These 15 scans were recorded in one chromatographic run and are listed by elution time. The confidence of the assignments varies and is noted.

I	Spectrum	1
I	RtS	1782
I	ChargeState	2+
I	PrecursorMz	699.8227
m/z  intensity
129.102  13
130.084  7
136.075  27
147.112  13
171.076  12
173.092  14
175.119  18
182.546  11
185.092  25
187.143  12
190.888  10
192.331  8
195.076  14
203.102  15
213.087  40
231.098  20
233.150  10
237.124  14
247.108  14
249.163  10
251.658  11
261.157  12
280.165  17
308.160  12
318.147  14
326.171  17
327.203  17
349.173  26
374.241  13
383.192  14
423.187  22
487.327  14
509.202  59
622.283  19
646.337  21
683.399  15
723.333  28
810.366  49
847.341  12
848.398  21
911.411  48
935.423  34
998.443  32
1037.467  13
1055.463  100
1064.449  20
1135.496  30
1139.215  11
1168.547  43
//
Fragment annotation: 129.10 y1-H2O | 130.08 y1-NH3 | 147.11 y1 | 203.10 a2 | 213.09 b2-H2O | 231.10 b2 | 326.17 b3-H2O | 349.17 y3 | 383.19 b4-H2O | 509.20 y4 | 622.28 y5 | 723.33 y6 | 810.37 y7 | 911.41 y8 | 998.44 y9 | 1037.47 y10-H2O | 1055.46 y10 | 1168.55 y11
Leading candidate: ETLGSTSTIC(cam)SDK [very high]
Mods: carbamidomethylation on C10 | Molecular formula: C55H95N15O25S | Theoretical neutral mass: 1397.6344 Da | Mass error: -2.6 ppm | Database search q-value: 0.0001 | Peptide ends: one end was not made by the enzyme

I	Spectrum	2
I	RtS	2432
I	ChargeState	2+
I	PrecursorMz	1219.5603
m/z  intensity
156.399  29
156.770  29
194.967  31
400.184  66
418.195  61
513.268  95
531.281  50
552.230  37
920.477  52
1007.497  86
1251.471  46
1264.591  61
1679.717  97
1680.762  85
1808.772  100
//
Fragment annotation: 400.18 b4-H2O | 418.20 b4 | 513.27 b5-H2O | 531.28 b5 | 920.48 y9 | 1007.50 y10 | 1264.59 y12 | 1679.72 y16 | 1808.77 y17
Leading candidate: STQTLVEGENDEQSSTDQASAIK [high]
Mods: none | Molecular formula: C97H160N28O45 | Theoretical neutral mass: 2437.1092 Da | Mass error: -1.3 ppm | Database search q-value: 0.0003 | Peptide ends: one end was not made by the enzyme

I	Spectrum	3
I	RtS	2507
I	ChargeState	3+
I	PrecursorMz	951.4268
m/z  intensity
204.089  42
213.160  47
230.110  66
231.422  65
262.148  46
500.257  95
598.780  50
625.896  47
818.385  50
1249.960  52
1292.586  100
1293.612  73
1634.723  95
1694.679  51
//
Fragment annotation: 230.11 b2 | 262.15 y2 | 500.26 y4 | 1292.59 y11 | 1634.72 y15
Leading candidate: QTVLEGDNMETPASSPQLSHDDTHSR [low]

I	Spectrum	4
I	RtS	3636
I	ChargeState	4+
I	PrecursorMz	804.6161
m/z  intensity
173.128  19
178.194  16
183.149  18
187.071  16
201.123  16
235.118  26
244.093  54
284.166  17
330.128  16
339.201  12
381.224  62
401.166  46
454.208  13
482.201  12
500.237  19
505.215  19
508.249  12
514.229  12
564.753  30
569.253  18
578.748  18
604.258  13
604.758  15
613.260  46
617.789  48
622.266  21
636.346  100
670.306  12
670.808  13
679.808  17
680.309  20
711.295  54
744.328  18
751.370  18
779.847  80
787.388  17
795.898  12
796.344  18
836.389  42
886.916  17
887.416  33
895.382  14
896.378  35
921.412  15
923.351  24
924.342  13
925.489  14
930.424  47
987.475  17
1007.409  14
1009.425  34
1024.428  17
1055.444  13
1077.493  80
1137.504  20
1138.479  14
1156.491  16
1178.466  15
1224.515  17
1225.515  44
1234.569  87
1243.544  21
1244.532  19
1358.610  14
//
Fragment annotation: 173.13 int(SL-CO) | 187.07 int(EG) | 201.12 int(SL) | 235.12 int(HP) | 381.22 y3 | 505.22 b9++ | 578.75 b10++ | 613.26 b11-H2O++ | 622.27 b11++ | 636.35 y6 | 670.81 y13-H2O++ | 679.81 y13++ | 680.31 y13++ 13C | 744.33 y14++ | 751.37 y7 | 779.85 y15++ | 836.39 y16++ | 886.92 y17++ | 887.42 y17++ 13C | 895.38 b8 | 930.42 y18++ | 1009.43 b9 | 1077.49 y10 | 1138.48 b10-H2O | 1156.49 b10 | 1225.52 b11-H2O | 1358.61 y13
Leading candidate: TPSELHN(deam)DNFSLSTIAEGSHPNDDPSAPHK [moderate]; else TPSELHNDN(deam)FSLSTIAEGSHPNDDPSAPHK [very low]

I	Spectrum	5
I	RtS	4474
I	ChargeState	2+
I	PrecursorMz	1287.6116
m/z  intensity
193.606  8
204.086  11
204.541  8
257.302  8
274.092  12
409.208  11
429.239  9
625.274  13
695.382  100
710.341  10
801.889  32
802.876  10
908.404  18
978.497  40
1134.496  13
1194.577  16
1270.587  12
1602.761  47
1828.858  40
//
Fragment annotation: 409.21 int(PPVD) | 429.24 b4 | 695.38 y7 | 801.89 y16++ | 978.50 y10 | 1194.58 y12 | 1602.76 y16 | 1828.86 y18
Leading candidate: SLLDTSEPEPPVDSEPGEPPPASAR [high]
Mods: none | Molecular formula: C110H172N28O43 | Theoretical neutral mass: 2573.2133 Da | Mass error: -1.8 ppm | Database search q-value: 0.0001 | Peptide ends: one end was not made by the enzyme

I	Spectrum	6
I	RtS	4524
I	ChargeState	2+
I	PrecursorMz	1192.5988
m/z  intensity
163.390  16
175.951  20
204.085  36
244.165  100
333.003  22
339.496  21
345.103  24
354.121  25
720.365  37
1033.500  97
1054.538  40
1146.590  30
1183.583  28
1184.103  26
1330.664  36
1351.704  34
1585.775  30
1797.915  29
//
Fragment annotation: 244.17 y2 | 720.37 b6 | 1033.50 b9 | 1054.54 y10 | 1146.59 b10 | 1183.58 precursor-H2O++ | 1184.10 precursor-NH3++ | 1330.66 b12 | 1351.70 y13 | 1585.78 b15
Leading candidate: YRSEALPTDLP(ox)APSAPDLTEPK [low]

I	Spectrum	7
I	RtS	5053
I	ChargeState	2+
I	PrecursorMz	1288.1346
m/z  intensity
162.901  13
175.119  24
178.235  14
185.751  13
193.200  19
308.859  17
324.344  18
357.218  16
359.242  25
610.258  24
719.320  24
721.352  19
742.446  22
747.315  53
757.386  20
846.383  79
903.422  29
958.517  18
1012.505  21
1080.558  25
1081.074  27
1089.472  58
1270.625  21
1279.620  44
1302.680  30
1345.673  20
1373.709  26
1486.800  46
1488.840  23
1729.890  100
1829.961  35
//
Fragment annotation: 175.12 y1 | 359.24 y3 | 610.26 b6 | 719.32 a7 | 742.45 y7 | 747.32 b7 | 846.38 b8 | 958.52 y9 | 1080.56 y21++ | 1089.47 b11 | 1279.62 precursor-NH3++ | 1302.68 y12 | 1373.71 y13 | 1486.80 y14 | 1729.89 y17
Leading candidate: ANETHGHVGADLAALC(cam)SEAALQAIR [very high]
Mods: carbamidomethylation on C16 | Molecular formula: C107H175N35O37S | Theoretical neutral mass: 2574.2609 Da | Mass error: -2.4 ppm | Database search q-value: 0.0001 | Peptide ends: one end was not made by the enzyme

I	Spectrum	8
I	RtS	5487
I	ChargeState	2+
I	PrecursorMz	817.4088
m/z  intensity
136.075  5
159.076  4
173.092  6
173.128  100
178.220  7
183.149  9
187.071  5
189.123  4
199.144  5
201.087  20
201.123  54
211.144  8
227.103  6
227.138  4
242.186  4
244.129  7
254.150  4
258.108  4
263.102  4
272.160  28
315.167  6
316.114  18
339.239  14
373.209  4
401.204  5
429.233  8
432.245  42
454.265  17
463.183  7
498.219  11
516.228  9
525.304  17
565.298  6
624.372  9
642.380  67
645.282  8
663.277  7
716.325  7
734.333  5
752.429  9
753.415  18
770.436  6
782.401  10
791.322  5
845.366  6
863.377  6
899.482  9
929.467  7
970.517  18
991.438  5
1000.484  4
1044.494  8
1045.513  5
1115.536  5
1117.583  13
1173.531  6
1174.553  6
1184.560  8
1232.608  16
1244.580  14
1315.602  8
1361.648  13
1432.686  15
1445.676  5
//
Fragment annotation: 173.13 a2 | 201.12 b2 | 254.15 b3-H2O | 272.16 b3 | 373.21 a4 | 401.20 b4 | 498.22 b5-NH3 | 1232.61 b11 | 1361.65 b12 | 1432.69 y12
Leading candidate: TVAENSEKNKMEPR via the M+1 peak [low]

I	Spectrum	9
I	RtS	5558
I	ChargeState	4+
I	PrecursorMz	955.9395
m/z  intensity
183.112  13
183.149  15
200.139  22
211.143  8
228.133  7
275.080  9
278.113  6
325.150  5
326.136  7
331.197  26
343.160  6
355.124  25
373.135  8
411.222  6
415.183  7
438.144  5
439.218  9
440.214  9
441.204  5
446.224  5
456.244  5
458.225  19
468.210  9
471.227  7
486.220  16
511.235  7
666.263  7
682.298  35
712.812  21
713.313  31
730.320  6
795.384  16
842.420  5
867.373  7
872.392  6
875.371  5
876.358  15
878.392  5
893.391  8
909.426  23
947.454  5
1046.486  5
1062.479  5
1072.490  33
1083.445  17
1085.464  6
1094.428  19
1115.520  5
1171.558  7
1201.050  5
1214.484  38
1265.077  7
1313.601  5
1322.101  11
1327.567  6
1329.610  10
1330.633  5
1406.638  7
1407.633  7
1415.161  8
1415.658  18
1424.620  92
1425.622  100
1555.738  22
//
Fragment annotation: 200.14 a2 | 228.13 b2 | 325.15 b3-H2O | 326.14 b3-NH3 | 343.16 b3 | 438.14 int(C(cam)NY) | 439.22 b4-NH3 | 456.24 b4 | 511.24 y4 | 682.30 y6 | 730.32 b6 | 795.38 y7 | 875.37 b7-H2O | 876.36 b7-NH3 | 893.39 b7 | 909.43 y8 | 1046.49 y18++ | 1072.49 y9 | 1171.56 y10 | 1201.05 y21++ | 1265.08 y23++ | 1313.60 y24-NH3++ | 1322.10 y24++ | 1329.61 y12 | 1406.64 y26-NH3++ | 1415.16 y26++ | 1415.66 y26++ 13C
Leading candidate: QVDLC(cam)NYVSVNGATAHPH(cam)IENDGTVYNIGNC(cam)FGK [low]; else QVDLC(cam)NYVSVNGATAH(cam)PHIENDGTVYNIGNC(cam)FGK [very low]; else QVDLC(cam)NYVSVNGATAHPHIE(cam)NDGTVYNIGNC(cam)FGK [very low]

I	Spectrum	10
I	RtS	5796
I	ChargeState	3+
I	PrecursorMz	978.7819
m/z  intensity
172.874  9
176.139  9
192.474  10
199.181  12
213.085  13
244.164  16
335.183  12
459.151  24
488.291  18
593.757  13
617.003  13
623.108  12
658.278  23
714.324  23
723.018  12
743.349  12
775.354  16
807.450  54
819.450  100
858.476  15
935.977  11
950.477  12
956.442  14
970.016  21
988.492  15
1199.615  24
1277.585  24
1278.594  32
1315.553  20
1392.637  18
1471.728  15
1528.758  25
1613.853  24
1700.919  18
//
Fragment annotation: 244.16 y2 | 459.15 int(DPDM) | 488.29 y4 | 593.76 b11++ | 658.28 b12++ | 714.32 b7 | 819.45 y7 | 956.44 b9 | 1277.59 y11 | 1278.59 y11 13C | 1315.55 b12 | 1392.64 y12
Leading candidate: VGHM(ox)SSVELDDELLDPDMDPPHPFPK via the M+1 peak [high]
Mods: oxidation on M4 | Molecular formula: C128H193N31O44S2 | Theoretical neutral mass: 2932.3259 Da | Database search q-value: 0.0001

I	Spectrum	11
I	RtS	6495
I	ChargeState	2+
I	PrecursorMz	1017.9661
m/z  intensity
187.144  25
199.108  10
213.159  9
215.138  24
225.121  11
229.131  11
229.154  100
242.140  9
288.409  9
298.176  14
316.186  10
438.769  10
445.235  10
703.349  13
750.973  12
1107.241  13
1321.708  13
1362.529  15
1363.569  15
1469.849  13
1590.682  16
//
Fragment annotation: 187.14 a2 | 199.11 int(TP) | 215.14 b2 | 229.15 y2 | 298.18 b3-H2O | 316.19 b3
Leading candidate: TLTEPSVDFNHSDDFTPI [low]

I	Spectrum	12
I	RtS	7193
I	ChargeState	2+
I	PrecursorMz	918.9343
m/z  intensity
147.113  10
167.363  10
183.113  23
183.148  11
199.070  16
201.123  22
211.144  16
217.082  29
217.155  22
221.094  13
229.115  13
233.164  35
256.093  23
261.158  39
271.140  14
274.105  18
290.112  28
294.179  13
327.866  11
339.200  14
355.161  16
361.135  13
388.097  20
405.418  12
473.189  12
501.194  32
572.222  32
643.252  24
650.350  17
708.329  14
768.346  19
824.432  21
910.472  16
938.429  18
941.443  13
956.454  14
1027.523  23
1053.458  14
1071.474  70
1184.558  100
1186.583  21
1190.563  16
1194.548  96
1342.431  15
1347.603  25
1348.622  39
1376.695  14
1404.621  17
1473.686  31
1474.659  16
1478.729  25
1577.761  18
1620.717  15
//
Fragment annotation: 217.16 y2 | 256.09 int(ASD-H2O) | 274.11 int(ASD) | 361.14 b4 | 708.33 b7 | 938.43 b9-H2O | 956.45 b9 | 1053.46 b10-H2O | 1071.47 b10 | 1184.56 b11 | 1620.72 b15
Leading candidate: SASDPIHTFDLYGSEVV [very high]
Mods: none | Molecular formula: C82H121N19O29 | Theoretical neutral mass: 1835.8578 Da | Mass error: -2.0 ppm | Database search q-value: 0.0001 | Peptide ends: one end was not made by the enzyme

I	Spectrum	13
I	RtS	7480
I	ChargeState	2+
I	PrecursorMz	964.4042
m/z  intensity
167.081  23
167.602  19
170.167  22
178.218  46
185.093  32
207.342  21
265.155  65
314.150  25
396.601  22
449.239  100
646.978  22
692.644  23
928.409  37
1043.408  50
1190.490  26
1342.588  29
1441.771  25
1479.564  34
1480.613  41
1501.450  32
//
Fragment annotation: 265.16 y2 | 449.24 y4 | 928.41 b8 | 1190.49 b10 | 1479.56 b12
Leading candidate: TSDSFDKFDFC(cam)EPSFV [high]
Mods: carbamidomethylation on C11 | Molecular formula: C87H118N18O30S | Theoretical neutral mass: 1926.7982 Da | Mass error: -2.3 ppm | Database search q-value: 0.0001 | Peptide ends: one end was not made by the enzyme

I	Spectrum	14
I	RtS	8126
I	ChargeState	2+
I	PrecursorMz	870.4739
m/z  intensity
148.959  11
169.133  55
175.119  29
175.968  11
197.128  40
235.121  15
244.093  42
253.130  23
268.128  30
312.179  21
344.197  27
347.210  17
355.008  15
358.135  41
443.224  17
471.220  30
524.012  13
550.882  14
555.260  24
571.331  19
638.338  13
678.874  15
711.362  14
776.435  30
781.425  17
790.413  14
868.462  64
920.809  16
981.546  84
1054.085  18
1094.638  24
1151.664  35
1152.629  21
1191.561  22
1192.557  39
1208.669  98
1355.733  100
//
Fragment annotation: 169.13 int(PV-CO) | 175.12 y1 | 197.13 int(PV) | 244.09 int(NE) | 268.13 b3-H2O | 312.18 y2 | 344.20 int(PVF) | 555.26 y4 | 776.44 y14++ | 781.43 y6 | 868.46 y7 | 981.55 y8 | 1094.64 y9 | 1151.66 y10 | 1208.67 y11 | 1355.73 y12
Leading candidate: STPVFGGILSLINEHR [very high]
Mods: none | Molecular formula: C78H126N22O23 | Theoretical neutral mass: 1738.9366 Da | Mass error: -1.9 ppm | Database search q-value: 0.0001 | Peptide ends: one end was not made by the enzyme

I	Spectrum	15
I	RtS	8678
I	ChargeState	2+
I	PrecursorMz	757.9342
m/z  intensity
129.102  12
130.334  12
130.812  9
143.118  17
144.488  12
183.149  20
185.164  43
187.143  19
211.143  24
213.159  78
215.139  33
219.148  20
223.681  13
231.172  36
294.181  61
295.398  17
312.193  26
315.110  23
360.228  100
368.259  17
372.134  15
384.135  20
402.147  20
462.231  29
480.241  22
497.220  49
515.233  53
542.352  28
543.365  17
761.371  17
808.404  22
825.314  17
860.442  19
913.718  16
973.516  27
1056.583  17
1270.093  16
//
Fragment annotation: 185.16 a2 | 213.16 b2 | 231.17 y2 | 294.18 int(PLT-H2O) | 312.19 int(PLT) | 315.11 int(PGC(cam)) | 360.23 b3 | 402.15 int(PGC(cam)S) | 542.35 y5 | 860.44 b8 | 973.52 b9 | 1056.58 y10
Leading candidate: IVFVPGC(cam)SIPLTIV [high]
Mods: carbamidomethylation on C7 | Molecular formula: C72H119N15O18S | Theoretical neutral mass: 1513.8578 Da | Mass error: -2.6 ppm | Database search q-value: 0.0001 | Peptide ends: one end was not made by the enzyme

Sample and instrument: Biological source: Homo sapiens. Label-free quantitative proteomics of organelle (mitochondria)-enriched fractions of retinal pigment epithelium from human donor eyes, comparing donors without AMD (Minnesota Grading System stage 1) with donors with early AMD (stage 2). The aim is to find dysregulation of the RPE mitochondrial proteome during the transition from healthy aging to early AMD. Experimental condition: material: retinal pigment epithelium, organelle-enriched fraction; clinical group: early AMD (Minnesota Grading System stage 2). Protein digestion was performed with trypsin. Data were collected on Orbitrap Fusion Lumos.